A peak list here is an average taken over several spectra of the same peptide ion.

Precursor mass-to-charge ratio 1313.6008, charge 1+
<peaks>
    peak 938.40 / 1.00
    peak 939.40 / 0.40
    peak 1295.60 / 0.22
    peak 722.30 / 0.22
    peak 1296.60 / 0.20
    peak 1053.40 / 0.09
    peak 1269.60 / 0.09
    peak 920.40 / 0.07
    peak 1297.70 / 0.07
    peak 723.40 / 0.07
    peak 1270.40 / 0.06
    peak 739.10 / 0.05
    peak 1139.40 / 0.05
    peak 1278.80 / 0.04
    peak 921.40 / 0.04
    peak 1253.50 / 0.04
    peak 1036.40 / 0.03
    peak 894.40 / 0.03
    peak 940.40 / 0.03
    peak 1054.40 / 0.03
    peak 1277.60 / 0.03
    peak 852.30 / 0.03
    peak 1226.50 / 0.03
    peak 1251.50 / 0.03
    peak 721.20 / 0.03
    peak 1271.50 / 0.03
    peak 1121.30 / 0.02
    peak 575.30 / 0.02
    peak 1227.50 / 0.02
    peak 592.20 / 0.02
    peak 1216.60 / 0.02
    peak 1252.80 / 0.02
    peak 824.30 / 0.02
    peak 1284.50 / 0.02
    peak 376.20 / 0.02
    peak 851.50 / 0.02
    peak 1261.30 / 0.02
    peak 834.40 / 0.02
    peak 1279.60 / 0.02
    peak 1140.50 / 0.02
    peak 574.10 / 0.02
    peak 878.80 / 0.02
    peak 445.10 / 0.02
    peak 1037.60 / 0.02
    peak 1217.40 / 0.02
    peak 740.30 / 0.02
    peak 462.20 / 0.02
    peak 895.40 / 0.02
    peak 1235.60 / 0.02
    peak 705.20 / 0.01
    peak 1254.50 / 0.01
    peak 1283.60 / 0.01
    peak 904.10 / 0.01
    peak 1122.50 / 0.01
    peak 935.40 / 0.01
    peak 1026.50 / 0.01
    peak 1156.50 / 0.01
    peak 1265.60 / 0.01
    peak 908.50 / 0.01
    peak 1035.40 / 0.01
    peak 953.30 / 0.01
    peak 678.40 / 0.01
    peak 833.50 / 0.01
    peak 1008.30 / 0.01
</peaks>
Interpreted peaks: [(722.30, "y6"), (938.40, "y8 +SE"), (1053.40, "y9 +D"), (592.20, "b5"), (852.30, "b7 +FI"), (1139.40, "b10 +TGE"), (721.20, "b6-18"), (1295.60, "precursor-18"), (723.40, "y6 iso1"), (939.40, "y8 iso1"), (1054.40, "y9 iso1"), (1140.50, "b10 iso1")]
Candidate peptides:
  PYDSEFITGER: near certain
PTMs: none | Formula: C58H84N14O21 | Calculated mass: 1312.5935 Da | Protein: Isocitrate lyase (aceA, P0A9G6) | Protein positions: 247-257 | Organism: Escherichia coli

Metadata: This sample is of Escherichia coli origin. For these spectra the fragmentation method was CID. The fragment scans are low resolution (about ±0.5 m/z).